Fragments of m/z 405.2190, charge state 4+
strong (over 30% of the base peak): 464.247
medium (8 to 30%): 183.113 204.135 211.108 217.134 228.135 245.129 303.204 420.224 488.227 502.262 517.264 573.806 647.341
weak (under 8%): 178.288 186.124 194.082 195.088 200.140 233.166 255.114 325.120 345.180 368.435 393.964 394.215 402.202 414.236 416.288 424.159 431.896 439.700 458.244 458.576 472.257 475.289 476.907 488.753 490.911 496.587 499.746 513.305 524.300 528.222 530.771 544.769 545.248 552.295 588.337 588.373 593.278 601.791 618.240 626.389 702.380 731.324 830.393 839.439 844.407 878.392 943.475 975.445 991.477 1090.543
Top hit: LNPFIGHHNGDIVGK (prob. 0.99)
PTMs: none; Calculated mass: 1616.8423 Da; Precursor error: +2.8 ppm; Backbone bonds with an ion: 12 of 14; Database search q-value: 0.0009; Protein match: Aspartate ammonia-lyase (aspA, Q8XDS0); Organism: Escherichia coli; Observed mass: 1616.847 Da
Labelled peaks: 186.124 [y2-H2O] | 195.088 [internal GH] | 200.140 [a2] | 204.135 [y2] | 211.108 [b2-NH3] | 217.134 [internal PF-CO] | 228.135 [b2] | 245.129 [internal PF] | 303.204 [y3] | 345.180 [y10^3+] | 416.288 [y4] | 420.224 [y8^2+] | 424.159 [internal HNGD] | 431.896 [y12^3+] | 464.247 [y13^3+] | 472.257 [b4] | 488.753 [y9^2+] | 502.262 [y14^3+] | 513.305 [y5-H2O] | 517.264 [y10^2+] | 552.295 [internal PFIGH] | 573.806 [y11^2+] | 588.337 [y6] | 593.278 [b11-NH3^2+] | 601.791 [b11^2+] | 647.341 [y12^2+] | 702.380 [y7] | 839.439 [y8]

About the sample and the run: The origin of the sample is Escherichia coli. The protease here was trypsin. Instrument = Orbitrap Fusion Lumos; fragmentation = HCD.